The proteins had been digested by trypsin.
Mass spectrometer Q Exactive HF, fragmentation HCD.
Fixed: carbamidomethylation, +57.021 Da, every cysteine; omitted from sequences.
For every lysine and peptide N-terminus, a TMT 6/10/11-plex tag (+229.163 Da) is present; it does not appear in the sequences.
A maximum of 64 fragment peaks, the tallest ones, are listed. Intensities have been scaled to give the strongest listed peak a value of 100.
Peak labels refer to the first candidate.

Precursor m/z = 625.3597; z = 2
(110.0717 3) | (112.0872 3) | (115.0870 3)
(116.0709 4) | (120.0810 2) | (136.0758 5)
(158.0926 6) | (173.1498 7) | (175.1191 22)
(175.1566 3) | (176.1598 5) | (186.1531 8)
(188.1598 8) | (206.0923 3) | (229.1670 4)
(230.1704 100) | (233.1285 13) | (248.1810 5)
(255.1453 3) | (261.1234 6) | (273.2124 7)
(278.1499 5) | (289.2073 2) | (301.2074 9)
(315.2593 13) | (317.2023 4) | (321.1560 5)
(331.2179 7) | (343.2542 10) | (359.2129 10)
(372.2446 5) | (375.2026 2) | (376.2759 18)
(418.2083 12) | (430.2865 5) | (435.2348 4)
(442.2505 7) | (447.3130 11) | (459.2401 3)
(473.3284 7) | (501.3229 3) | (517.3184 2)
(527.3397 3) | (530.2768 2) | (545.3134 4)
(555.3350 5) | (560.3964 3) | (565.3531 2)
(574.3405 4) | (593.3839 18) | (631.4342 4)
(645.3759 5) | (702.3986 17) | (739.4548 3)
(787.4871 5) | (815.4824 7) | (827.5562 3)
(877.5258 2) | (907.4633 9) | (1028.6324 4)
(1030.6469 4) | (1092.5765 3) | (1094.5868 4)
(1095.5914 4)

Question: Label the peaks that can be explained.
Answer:
230.1704  whole tag
175.1191  y1
702.3986  b6
315.2593  a1
418.2083  y3-NH3
343.2542  b1
907.4633  y9
815.4824  b7
158.0926  y1-NH3
430.2865  b2
645.3759  b5
321.1560  y2-NH3
787.4871  a7
136.0758  immonium Y
435.2348  y3
574.3405  b4
112.0872  immonium R-NH3
517.3184  b3

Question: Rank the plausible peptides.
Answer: ISSGAGLPYR 99%

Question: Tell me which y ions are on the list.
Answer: y1, y3 and y9.